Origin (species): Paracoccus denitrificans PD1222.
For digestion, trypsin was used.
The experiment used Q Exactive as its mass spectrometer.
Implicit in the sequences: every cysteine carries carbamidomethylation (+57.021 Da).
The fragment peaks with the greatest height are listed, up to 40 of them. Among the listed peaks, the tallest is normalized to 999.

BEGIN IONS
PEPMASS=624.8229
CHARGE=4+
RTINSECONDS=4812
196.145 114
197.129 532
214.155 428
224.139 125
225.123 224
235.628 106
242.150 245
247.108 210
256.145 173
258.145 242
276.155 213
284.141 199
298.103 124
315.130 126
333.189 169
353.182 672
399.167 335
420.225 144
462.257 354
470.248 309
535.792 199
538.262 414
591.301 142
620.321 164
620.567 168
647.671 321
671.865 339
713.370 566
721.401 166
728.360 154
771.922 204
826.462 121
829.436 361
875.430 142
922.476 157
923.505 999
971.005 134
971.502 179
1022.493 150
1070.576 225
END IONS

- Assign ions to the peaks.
  333.189 -> y3, 470.248 -> y4, 235.628 -> y4^2, 713.370 -> y7, 826.462 -> y8, 276.155 -> y8^3, 923.505 -> y9, 462.257 -> y9^2, 1070.576 -> y10, 535.792 -> y10^2, 671.865 -> y13^2, 721.401 -> y14^2, 771.922 -> y15^2, 829.436 -> y16^2, 922.476 -> y17^2, 971.005 -> y18^2, 647.671 -> y18^3, 242.150 -> b2, 224.139 -> b2-H2O, 225.123 -> b2-NH3, 353.182 -> b3-NH3, 538.262 -> b5-H2O, 214.155 -> a2, 620.321 -> precursor-H2O^4, 620.567 -> precursor-NH3^4, 256.145 -> internal-PW-CO, 258.145 -> internal-TVG, 284.141 -> internal-PW, 315.130 -> internal-QAD, 399.167 -> internal-DPW, 420.225 -> internal-GSKF, 971.502 -> y18^2+i

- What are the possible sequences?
  QLQADPWDTVGSKFPIGSVHTGR - 99%

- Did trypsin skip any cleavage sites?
  1 left uncut: after K13.

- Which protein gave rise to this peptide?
  30S ribosomal protein S1 (Pden_3786, A1B8K8), residues 278 to 300.

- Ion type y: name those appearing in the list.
  y3, y4, y7, y8, y9, y10, y13, y14, y15, y16, y17 and y18.

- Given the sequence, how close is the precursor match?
  Referenced to the computed m/z of 624.8212, the error is +2.7 ppm.